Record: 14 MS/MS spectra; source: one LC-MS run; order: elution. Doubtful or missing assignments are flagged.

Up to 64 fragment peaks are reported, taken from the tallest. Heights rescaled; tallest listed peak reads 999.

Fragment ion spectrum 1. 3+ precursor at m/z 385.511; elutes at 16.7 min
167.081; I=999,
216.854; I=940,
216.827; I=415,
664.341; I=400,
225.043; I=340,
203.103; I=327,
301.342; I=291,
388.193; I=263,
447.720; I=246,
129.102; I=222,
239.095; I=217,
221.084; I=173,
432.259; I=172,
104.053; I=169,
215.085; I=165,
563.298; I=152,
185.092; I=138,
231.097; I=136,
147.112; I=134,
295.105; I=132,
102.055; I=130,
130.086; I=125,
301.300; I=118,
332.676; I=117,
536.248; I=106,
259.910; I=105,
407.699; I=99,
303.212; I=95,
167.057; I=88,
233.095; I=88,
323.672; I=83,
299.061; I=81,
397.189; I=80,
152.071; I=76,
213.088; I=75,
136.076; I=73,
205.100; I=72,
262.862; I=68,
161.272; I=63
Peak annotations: 102.055 is a1; 104.053 is immonium M; 129.102 is y1-H2O; 130.086 is y1-NH3; 147.112 is y1; 233.095 is a2; 303.212 is y2; 323.672 is y5-H2O 2+; 332.676 is y5 2+; 388.193 is y6-H2O 2+; 397.189 is y6 2+; 432.259 is y3; 447.720 is y7 2+; 563.298 is y4; 664.341 is y5
Likeliest peptide: EMTETMERK 99%
Theoretical neutral mass: 1153.5107 Da; Share of listed intensity explained: 32%; Bond coverage: 7 of 8; Source protein: Unconventional myosin-Va (Myo5a, Q99104); Location: 1051-1059; Protein's organism: Mus musculus

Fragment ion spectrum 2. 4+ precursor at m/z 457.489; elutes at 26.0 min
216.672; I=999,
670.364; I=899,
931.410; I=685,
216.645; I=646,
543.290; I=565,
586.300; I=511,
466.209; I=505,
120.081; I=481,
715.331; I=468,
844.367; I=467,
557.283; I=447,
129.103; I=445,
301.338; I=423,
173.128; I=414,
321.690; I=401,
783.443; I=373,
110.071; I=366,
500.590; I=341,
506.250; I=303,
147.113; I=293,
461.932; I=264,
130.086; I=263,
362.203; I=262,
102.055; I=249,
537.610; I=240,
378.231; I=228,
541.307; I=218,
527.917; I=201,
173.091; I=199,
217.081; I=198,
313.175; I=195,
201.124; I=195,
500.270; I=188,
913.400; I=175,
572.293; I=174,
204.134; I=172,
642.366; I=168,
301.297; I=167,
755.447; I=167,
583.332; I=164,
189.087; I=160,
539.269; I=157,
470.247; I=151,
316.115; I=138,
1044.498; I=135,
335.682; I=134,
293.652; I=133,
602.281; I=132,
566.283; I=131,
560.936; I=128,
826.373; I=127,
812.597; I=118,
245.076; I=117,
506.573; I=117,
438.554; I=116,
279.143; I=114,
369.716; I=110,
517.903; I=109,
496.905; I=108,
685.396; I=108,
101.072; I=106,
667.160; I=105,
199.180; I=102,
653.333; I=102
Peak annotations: 101.072 is immonium Q; 102.055 is immonium E; 110.071 is immonium H; 129.103 is y1-H2O; 130.086 is y1-NH3; 147.113 is y1; 173.091 is y4-NH3 2+; 173.128 is a2; 189.087 is SE-CO internal; 201.124 is b2; 204.134 is y2; 217.081 is SE internal; 293.652 is y6 2+; 335.682 is b6 2+; 362.203 is y4; 466.209 is y9 2+; 470.247 is QRGQ internal; 586.300 is y6; 642.366 is a6; 653.333 is b6-NH3; 670.364 is b6; 715.331 is y7; 755.447 is a7; 783.443 is b7; 826.373 is y8-H2O; 844.367 is y8; 913.400 is y9-H2O; 931.410 is y9; 1044.498 is y10
Likeliest peptide: LSQRGQLLSEESHSAGK 99%
Theoretical neutral mass: 1825.9282 Da; Share of listed intensity explained: 50%; Bond coverage: 10 of 16; Source protein: Nesprin-1 (Syne1, Q6ZWR6); Location: 2575-2591; Protein's organism: Mus musculus

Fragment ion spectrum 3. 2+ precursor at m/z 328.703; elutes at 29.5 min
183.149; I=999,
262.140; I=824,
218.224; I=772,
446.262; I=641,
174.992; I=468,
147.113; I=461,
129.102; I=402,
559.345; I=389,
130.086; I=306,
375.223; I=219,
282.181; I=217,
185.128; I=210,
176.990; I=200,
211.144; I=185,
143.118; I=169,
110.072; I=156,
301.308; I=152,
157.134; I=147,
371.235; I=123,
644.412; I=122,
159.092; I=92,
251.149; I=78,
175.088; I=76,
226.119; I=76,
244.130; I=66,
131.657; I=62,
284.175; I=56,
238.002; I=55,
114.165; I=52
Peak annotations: 183.149 is a2; 211.144 is b2; 371.235 is y4-H2O; 446.262 is y5
Likeliest peptide: LPGLSAV 60%

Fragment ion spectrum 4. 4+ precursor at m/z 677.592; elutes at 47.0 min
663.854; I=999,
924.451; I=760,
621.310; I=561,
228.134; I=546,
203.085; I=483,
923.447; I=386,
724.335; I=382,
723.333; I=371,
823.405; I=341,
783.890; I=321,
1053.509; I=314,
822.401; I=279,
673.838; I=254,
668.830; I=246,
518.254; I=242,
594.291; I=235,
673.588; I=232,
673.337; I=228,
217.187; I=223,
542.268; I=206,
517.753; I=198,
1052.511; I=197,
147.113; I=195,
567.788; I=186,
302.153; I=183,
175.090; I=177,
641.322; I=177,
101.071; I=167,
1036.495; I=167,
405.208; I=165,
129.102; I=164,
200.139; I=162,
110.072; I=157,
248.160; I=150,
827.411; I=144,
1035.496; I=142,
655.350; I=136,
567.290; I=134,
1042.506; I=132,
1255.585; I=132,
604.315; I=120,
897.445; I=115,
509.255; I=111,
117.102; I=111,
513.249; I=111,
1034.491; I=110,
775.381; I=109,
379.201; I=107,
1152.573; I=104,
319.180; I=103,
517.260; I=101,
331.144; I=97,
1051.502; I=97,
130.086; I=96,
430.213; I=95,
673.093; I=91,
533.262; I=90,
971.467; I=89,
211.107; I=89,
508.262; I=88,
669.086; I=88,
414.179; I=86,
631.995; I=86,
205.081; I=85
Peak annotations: 101.071 is a1; 110.072 is immonium H; 129.102 is y1-H2O; 130.086 is y1-NH3; 147.113 is y1; 200.139 is a2; 211.107 is b2-NH3; 228.134 is b2; 405.208 is y5; 430.213 is GQML internal; 513.249 is y11-NH3 2+; 542.268 is y6; 604.315 is y17 3+; 641.322 is b17 3+; 655.350 is y7; 673.093 is prec-H2O 4+; 673.337 is prec-NH3 4+; 673.588 is prec-NH3 4+ iso1; 673.838 is prec-NH3 4+ iso2; 775.381 is b13-NH3 2+; 783.890 is b13 2+; 827.411 is y23 3+; 897.445 is b8; 971.467 is y10; 1042.506 is y11
Likeliest peptide: QVPRVSDDVYRNHVAGQMLHGGGSK 90%
Theoretical neutral mass: 2706.3409 Da; Share of listed intensity explained: 32%; Bond coverage: 10 of 24; Source protein: Carnitine O-acetyltransferase (Crat, P47934); Location: 291-315; Protein's organism: Mus musculus

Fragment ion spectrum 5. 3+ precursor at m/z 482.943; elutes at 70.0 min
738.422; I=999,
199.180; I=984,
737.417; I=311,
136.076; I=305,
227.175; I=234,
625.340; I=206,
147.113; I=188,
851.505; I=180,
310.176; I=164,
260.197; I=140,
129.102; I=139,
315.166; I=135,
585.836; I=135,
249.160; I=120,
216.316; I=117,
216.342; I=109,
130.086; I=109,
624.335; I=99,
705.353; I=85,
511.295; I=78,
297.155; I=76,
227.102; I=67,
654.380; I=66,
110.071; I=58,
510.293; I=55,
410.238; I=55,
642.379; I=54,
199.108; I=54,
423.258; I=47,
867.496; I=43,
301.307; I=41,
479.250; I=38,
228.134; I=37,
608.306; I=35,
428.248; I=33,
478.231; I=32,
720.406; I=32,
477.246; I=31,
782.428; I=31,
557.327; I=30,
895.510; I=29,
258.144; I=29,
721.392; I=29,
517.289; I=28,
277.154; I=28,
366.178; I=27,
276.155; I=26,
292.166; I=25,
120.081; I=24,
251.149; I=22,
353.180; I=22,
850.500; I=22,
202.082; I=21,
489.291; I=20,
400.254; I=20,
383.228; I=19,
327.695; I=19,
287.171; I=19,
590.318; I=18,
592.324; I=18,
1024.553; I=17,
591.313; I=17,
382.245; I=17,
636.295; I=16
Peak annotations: 129.102 is y1-H2O; 130.086 is y1-NH3; 136.076 is immonium Y; 147.113 is y1; 292.166 is y2-H2O; 310.176 is y2; 353.180 is b3-NH3; 423.258 is y3; 782.428 is b6; 895.510 is b7; 1024.553 is b8
Likeliest peptide: LQQQRQLEIYK 99%
Theoretical neutral mass: 1445.7991 Da; Share of listed intensity explained: 17%; Bond coverage: 5 of 10; Source protein: Zinc finger SWIM domain-containing protein 5 (Zswim5, Q80TC6); Location: 574-584; Protein's organism: Mus musculus

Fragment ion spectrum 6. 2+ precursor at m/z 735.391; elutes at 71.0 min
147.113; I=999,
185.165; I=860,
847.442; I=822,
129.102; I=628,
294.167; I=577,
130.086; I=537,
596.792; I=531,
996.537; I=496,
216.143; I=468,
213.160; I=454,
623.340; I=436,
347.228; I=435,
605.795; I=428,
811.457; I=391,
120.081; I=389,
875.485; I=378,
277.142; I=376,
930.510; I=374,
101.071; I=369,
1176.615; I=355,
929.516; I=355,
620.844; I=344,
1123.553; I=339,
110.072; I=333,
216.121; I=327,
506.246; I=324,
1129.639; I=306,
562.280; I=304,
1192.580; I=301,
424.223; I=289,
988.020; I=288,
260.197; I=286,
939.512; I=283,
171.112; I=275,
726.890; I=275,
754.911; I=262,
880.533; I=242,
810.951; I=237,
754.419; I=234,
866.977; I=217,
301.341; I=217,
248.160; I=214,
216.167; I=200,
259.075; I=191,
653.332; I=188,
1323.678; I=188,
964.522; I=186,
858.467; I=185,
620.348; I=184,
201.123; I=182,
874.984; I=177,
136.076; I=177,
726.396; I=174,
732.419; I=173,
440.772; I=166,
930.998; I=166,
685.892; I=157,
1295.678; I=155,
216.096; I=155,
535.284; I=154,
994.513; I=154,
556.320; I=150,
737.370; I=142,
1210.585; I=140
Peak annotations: 110.072 is immonium H; 120.081 is immonium F; 129.102 is y1-H2O; 130.086 is y1-NH3; 147.113 is y1; 201.123 is SL internal; 260.197 is y2; 277.142 is b2-NH3; 294.167 is b2; 347.228 is y3; 424.223 is b7 2+; 506.246 is b4; 562.280 is b9 2+; 596.792 is b10-H2O 2+; 605.795 is b10 2+; 623.340 is y5; 653.332 is b11-H2O 2+; 732.419 is b6; 847.442 is b7; 994.513 is b8; 1123.553 is b9; 1176.615 is y10; 1192.580 is b10-H2O; 1210.585 is b10; 1295.678 is a11; 1323.678 is b11
Likeliest peptide: HRPDLLDFESLK 99%
Theoretical neutral mass: 1468.7674 Da; Share of listed intensity explained: 49%; Bond coverage: 8 of 11; Source protein: Spectrin beta chain (Sptbn2, Q68FG2); Location: 218-229; Protein's organism: Mus musculus

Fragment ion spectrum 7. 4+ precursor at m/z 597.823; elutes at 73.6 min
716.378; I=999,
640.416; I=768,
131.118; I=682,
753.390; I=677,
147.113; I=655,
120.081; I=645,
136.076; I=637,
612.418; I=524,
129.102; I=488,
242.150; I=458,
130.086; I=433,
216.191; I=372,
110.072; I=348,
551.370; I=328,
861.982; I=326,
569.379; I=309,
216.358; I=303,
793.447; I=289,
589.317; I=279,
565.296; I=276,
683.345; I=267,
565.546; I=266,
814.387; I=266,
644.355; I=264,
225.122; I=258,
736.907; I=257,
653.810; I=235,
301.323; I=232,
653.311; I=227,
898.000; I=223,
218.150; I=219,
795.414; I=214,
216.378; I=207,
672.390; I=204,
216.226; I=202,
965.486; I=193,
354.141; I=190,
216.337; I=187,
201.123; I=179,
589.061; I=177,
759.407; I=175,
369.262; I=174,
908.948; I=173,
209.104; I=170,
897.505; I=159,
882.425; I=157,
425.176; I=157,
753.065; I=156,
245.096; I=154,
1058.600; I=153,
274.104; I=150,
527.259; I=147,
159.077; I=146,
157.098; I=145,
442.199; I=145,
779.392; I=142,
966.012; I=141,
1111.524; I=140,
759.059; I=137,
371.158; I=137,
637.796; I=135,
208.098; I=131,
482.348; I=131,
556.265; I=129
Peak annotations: 110.072 is immonium H; 129.102 is y1-H2O; 130.086 is y1-NH3; 147.113 is y1; 201.123 is y2-NH3; 218.150 is y2; 225.122 is b2-NH3; 242.150 is b2; 354.141 is SEH internal; 425.176 is SEHA internal; 644.355 is y17 3+; 672.390 is y12 2+; 716.378 is y19 3+; 736.907 is y13 2+; 759.059 is y20 3+; 793.447 is y14 2+; 861.982 is y15 2+; 897.505 is y16 2+; 898.000 is y16 2+ iso1; 966.012 is y17 2+; 1058.600 is y9
Likeliest peptide: LQSEHAHLEATINQLRSELAK 99%
Theoretical neutral mass: 2387.2557 Da; Share of listed intensity explained: 37%; Bond coverage: 11 of 20; Source protein: Early endosome antigen 1 (Eea1, Q8BL66); Location: 258-278; Protein's organism: Mus musculus

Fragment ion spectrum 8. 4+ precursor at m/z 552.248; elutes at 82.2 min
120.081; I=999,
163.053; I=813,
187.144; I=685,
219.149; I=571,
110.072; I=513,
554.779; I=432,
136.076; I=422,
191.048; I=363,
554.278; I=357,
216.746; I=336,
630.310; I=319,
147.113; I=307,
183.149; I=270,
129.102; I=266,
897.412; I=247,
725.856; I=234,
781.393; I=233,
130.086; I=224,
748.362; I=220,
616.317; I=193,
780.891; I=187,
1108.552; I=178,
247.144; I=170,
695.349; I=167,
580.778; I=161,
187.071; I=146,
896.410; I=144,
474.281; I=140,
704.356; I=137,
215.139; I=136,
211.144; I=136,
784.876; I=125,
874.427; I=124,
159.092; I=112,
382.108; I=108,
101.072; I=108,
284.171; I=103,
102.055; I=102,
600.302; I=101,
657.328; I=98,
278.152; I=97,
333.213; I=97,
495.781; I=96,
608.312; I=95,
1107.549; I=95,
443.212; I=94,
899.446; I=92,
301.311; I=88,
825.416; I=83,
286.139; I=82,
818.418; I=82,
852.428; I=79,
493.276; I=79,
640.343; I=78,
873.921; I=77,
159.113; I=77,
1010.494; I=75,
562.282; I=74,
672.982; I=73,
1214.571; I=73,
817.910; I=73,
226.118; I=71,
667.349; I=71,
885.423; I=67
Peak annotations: 110.072 is immonium H; 129.102 is y1-H2O; 130.086 is y1-NH3; 136.076 is immonium Y; 147.113 is y1; 159.092 is immonium W; 163.053 is a2; 191.048 is b2; 333.213 is y3; 382.108 is CDY internal; 443.212 is y7 2+; 562.282 is y5; 657.328 is y11 2+; 725.856 is y12 2+; 748.362 is y6; 817.910 is y14 2+; 818.418 is y14 2+ iso1; 885.423 is y7; 899.446 is y15 2+; 1214.571 is y10
Likeliest peptide: SCCDYALHVDITHWNDSVK 99%
Theoretical neutral mass: 2204.9619 Da; Share of listed intensity explained: 34%; Bond coverage: 11 of 18; Source protein: Dihydropyrimidinase-related protein 3 (Dpysl3, Q62188); Location: 131-149; Protein's organism: Mus musculus

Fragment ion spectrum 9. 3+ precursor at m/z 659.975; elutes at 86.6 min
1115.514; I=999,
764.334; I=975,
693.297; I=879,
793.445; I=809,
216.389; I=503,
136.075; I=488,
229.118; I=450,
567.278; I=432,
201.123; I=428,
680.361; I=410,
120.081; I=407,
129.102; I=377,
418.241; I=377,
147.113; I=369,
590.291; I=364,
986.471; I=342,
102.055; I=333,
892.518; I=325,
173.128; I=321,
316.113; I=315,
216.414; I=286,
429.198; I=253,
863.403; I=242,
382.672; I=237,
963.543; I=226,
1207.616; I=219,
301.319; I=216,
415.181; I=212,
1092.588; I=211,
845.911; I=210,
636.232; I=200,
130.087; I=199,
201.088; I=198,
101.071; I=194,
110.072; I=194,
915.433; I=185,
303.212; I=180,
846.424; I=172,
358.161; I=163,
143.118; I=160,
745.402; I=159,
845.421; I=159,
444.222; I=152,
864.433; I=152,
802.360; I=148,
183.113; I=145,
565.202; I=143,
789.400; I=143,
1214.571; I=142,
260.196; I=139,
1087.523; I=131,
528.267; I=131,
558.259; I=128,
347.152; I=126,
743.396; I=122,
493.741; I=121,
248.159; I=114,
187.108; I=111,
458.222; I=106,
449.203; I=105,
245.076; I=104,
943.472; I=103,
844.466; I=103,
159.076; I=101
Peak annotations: 102.055 is immonium E; 120.081 is immonium F; 129.102 is y1-H2O; 130.087 is y1-NH3; 136.075 is immonium Y; 147.113 is y1; 201.088 is AE internal; 201.123 is EV-CO internal; 229.118 is EV internal; 303.212 is y2; 347.152 is y6 2+; 382.672 is y7 2+; 418.241 is y3; 458.222 is b7 2+; 493.741 is b8 2+; 558.259 is b9 2+; 590.291 is y5; 693.297 is y6; 764.334 is y7; 802.360 is b6; 863.403 is y8; 915.433 is b7; 986.471 is b8; 1087.523 is a9; 1115.514 is b9; 1214.571 is b10
Likeliest peptide: GDYFRYLAEVACGDDRK 99%
Theoretical neutral mass: 1976.9051 Da; Share of listed intensity explained: 52%; Bond coverage: 10 of 16; Source protein: 14-3-3 protein theta (Ywhaq, P68254); Location: 123-139; Protein's organism: Mus musculus

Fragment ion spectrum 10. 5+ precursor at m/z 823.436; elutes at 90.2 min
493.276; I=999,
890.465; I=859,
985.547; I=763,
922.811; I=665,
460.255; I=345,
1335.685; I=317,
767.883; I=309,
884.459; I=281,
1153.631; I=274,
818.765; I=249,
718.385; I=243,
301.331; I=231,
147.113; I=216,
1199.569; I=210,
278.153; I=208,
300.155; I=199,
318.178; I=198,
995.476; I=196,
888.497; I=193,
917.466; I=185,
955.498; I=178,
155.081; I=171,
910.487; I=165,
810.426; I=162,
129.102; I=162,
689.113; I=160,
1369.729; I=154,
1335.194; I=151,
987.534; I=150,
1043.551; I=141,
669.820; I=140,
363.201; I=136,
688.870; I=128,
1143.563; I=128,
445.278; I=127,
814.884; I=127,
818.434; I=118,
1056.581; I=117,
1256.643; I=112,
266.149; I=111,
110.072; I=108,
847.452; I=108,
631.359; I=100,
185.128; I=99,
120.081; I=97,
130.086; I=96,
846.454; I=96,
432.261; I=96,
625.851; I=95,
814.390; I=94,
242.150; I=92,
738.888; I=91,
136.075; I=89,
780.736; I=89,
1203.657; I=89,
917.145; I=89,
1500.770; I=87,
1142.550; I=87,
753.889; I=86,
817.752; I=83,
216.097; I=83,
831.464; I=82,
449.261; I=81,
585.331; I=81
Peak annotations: 110.072 is immonium H; 120.081 is b2-NH3 2+; 129.102 is y1-H2O; 130.086 is y1-NH3; 147.113 is y1; 155.081 is PG internal; 242.150 is IQ internal; 266.149 is PPA internal; 363.201 is PPPA internal; 445.278 is y5; 449.261 is b8 2+; 460.255 is PPPPA internal; 493.276 is y10 2+; 585.331 is b5; 625.851 is y13 2+; 631.359 is y6; 718.385 is y7; 780.736 is b21 3+; 818.434 is b22 3+; 818.765 is b22 3+ iso1; 831.464 is y8; 846.454 is b15 2+; 847.452 is b23 3+; 888.497 is y9; 890.465 is b24 3+; 910.487 is b16 2+; 922.811 is b25 3+; 985.547 is y10; 1043.551 is b29 3+; 1056.581 is y11; 1153.631 is y12; 1335.194 is b24 2+; 1335.685 is b24 2+ iso1
Likeliest peptide: RVVETIQAQLLSTHDQPSAQHLSEPPPPAPGLSWGAGLK 99%
Theoretical neutral mass: 4112.1443 Da; Share of listed intensity explained: 63%; Bond coverage: 19 of 38

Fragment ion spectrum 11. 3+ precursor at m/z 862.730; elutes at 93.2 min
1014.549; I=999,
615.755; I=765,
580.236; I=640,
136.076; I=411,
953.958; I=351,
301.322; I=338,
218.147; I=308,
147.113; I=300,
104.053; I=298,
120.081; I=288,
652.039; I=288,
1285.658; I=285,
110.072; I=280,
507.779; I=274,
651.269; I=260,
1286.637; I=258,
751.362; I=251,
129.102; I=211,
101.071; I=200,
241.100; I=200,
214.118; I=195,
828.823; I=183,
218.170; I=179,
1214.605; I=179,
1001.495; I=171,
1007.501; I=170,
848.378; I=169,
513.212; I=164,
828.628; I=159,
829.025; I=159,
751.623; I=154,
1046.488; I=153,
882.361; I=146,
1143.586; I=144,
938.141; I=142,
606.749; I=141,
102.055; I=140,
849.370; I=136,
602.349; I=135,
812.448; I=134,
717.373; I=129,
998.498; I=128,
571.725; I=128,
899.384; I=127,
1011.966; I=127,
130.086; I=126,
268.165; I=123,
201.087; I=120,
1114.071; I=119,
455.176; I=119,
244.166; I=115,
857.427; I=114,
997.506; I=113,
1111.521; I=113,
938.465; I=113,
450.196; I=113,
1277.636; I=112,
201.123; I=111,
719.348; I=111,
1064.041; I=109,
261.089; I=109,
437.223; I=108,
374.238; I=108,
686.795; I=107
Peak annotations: 101.071 is a1; 102.055 is immonium E; 104.053 is immonium M; 110.072 is immonium H; 129.102 is y1-H2O; 130.086 is y1-NH3; 147.113 is y1; 201.087 is EA internal; 201.123 is SL internal; 214.118 is AAA internal; 261.089 is ME internal; 374.238 is y3; 450.196 is b8 2+; 507.779 is y9 2+; 571.725 is b10-NH3 2+; 580.236 is b10 2+; 602.349 is y5; 606.749 is b11-H2O 2+; 615.755 is b11 2+; 651.269 is b12 2+; 686.795 is b13 2+; 717.373 is y6; 812.448 is y7-H2O; 882.361 is b8-NH3; 899.384 is b8; 997.506 is y9-NH3; 1014.549 is y9; 1143.586 is y10; 1285.658 is y12
Likeliest peptide: QGLHSMNMMEAAAAEPSLDLDNLK 90%
Theoretical neutral mass: 2585.1924 Da; Share of listed intensity explained: 52%; Bond coverage: 11 of 23; Source protein: Bone morphogenetic protein receptor type-2 (Bmpr2, O35607); Location: 181-204; Protein's organism: Mus musculus

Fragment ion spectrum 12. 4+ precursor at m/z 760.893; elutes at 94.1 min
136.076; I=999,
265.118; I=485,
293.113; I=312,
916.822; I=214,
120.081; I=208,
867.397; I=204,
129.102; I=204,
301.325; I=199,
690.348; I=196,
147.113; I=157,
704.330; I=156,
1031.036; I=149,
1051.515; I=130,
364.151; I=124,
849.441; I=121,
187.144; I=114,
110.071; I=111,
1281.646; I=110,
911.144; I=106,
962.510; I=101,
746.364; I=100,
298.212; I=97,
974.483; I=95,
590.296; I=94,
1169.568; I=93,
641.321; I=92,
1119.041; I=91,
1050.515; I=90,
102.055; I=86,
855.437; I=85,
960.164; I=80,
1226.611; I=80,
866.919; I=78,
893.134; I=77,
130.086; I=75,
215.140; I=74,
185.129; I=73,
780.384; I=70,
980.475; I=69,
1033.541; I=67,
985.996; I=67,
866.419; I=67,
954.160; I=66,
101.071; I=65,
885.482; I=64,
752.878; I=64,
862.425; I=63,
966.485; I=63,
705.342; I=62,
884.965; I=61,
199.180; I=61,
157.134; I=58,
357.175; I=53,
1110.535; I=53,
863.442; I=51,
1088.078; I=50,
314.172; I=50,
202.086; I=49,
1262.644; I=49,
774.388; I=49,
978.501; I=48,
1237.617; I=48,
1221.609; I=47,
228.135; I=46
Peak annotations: 101.071 is immonium Q; 102.055 is immonium E; 110.071 is immonium H; 129.102 is y1-H2O; 130.086 is y1-NH3; 136.076 is immonium Y; 147.113 is y1; 157.134 is AL-CO internal; 185.129 is AL internal; 187.144 is LT-CO internal; 215.140 is LT internal; 265.118 is a2; 293.113 is b2; 298.212 is ALL internal; 314.172 is EAL internal; 364.151 is b3; 590.296 is y5; 704.330 is y6; 746.364 is y18 3+; 855.437 is y21 3+; 867.397 is y7; 893.134 is y22 3+; 916.822 is y23 3+; 980.475 is y8; 985.996 is y16 2+; 1031.036 is b17 2+; 1050.515 is y17 2+; 1110.535 is y18-NH3 2+; 1119.041 is y18 2+; 1169.568 is y19 2+
Likeliest peptide: YEALLLTHETSIRYLQEIYNSNNQK 99%
Theoretical neutral mass: 3039.5302 Da; Share of listed intensity explained: 62%; Bond coverage: 12 of 24; Source protein: Fibrinogen gamma chain (Fgg, Q8VCM7); Location: 121-145; Protein's organism: Mus musculus

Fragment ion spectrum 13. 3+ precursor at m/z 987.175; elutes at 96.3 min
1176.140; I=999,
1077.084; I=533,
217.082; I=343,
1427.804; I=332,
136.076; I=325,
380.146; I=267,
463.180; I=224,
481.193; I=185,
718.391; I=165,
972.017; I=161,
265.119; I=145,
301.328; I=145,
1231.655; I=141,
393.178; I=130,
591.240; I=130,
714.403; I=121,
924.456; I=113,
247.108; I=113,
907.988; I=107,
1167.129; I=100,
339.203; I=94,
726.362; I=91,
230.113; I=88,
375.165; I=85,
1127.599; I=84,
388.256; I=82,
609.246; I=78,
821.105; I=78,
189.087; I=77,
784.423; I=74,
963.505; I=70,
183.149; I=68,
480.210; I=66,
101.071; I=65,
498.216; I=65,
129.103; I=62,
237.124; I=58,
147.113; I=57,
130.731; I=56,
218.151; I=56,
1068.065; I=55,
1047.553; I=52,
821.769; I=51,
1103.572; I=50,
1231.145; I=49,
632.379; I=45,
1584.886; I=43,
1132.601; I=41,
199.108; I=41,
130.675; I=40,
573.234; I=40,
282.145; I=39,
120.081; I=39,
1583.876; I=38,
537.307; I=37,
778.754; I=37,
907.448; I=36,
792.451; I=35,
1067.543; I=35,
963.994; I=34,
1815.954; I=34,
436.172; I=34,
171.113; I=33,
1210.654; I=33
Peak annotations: 101.071 is immonium Q; 129.103 is y1-H2O; 136.076 is immonium Y; 147.113 is y1; 171.113 is VA internal; 189.087 is a2; 199.108 is PT internal; 217.082 is b2; 218.151 is y2; 230.113 is TQ internal; 237.124 is YT-CO internal; 247.108 is YT-H2O internal; 265.119 is YT internal; 339.203 is PIQ internal; 375.165 is YTQ-H2O internal; 380.146 is b3; 388.256 is y4; 393.178 is YTQ internal; 463.180 is b4-H2O; 481.193 is b4; 537.307 is PTPIQ internal; 591.240 is b5-H2O; 609.246 is b5; 632.379 is y6; 714.403 is y14 2+; 792.451 is y16 2+; 907.988 is y18 2+; 963.505 is y19-NH3 2+; 972.017 is y19 2+; 1047.553 is y10; 1068.065 is y21-H2O 2+; 1077.084 is y21 2+; 1127.599 is y22 2+; 1167.129 is y23-H2O 2+; 1176.140 is y23 2+; 1231.145 is y24-H2O 2+; 1231.655 is y24-NH3 2+; 1427.804 is y14; 1583.876 is y16; 1584.886 is y16 iso1
Likeliest peptide: SEYTQPTPIQCQGVPVALSGRDMIGIAK 99%
Theoretical neutral mass: 2958.4943 Da; Share of listed intensity explained: 80%; Bond coverage: 15 of 27; Source protein: ATP-dependent RNA helicase DDX42 (Ddx42, Q810A7); Location: 271-298; Protein's organism: Mus musculus

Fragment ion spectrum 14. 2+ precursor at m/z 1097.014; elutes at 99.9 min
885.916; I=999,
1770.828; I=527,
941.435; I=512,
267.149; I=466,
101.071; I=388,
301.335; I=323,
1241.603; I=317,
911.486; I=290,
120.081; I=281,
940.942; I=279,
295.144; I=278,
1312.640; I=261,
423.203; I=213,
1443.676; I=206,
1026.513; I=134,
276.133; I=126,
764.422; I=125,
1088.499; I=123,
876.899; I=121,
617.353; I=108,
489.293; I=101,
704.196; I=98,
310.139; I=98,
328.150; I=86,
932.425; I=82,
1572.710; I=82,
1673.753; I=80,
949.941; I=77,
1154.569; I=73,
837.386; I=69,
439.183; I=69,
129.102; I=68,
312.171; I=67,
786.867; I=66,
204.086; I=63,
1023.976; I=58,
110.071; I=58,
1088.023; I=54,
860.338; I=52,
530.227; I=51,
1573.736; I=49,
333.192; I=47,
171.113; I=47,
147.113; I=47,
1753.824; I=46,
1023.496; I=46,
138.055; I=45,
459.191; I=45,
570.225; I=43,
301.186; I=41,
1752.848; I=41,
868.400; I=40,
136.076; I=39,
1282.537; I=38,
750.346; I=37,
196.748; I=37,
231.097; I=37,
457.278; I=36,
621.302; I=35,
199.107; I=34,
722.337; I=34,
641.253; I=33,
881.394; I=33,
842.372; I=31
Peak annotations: 101.071 is immonium Q; 120.081 is immonium F; 129.102 is y1-H2O; 147.113 is y1; 171.113 is PT-CO internal; 199.107 is PT internal; 231.097 is TE internal; 267.149 is a2; 276.133 is FQ internal; 295.144 is b2; 310.139 is PTE-H2O internal; 328.150 is PTE internal; 333.192 is y2; 423.203 is b3; 459.191 is PTEM internal; 489.293 is y3; 530.227 is PTEMA internal; 617.353 is y4; 621.302 is b5; 722.337 is y11 2+; 750.346 is b6; 764.422 is y5; 786.867 is y12 2+; 837.386 is y13 2+; 881.394 is b7; 885.916 is y14 2+; 911.486 is y6; 940.942 is y15-H2O 2+; 941.435 is y15-NH3 2+; 949.941 is y15 2+; 1026.513 is y7; 1088.499 is prec-NH3 2+; 1154.569 is y8; 1241.603 is y9; 1282.537 is b11; 1312.640 is y10; 1443.676 is y11; 1572.710 is y12; 1673.753 is y13; 1770.828 is y14
Likeliest peptide: FFQPTEMASQDFFQRWK 99%
Theoretical neutral mass: 2192.0149 Da; Share of listed intensity explained: 81%; Bond coverage: 15 of 16; Source protein: AP-2 complex subunit alpha-2 (Ap2a2, P17427); Location: 825-841; Protein's organism: Mus musculus

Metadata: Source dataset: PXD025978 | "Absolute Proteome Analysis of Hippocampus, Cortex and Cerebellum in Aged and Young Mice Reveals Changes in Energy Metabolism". Sample from Mus musculus. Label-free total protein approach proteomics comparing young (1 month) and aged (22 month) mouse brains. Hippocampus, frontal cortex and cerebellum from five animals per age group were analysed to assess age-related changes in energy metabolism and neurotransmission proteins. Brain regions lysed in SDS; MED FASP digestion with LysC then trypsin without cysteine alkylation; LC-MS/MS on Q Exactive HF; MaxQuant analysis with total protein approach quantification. The sample: strain: C57BL/10J; extract: SDS lysate, MED FASP LysC and trypsin digest. Proteins were digested with trypsin. Peptides were fragmented with HCD and the spectra were recorded on Q Exactive HF.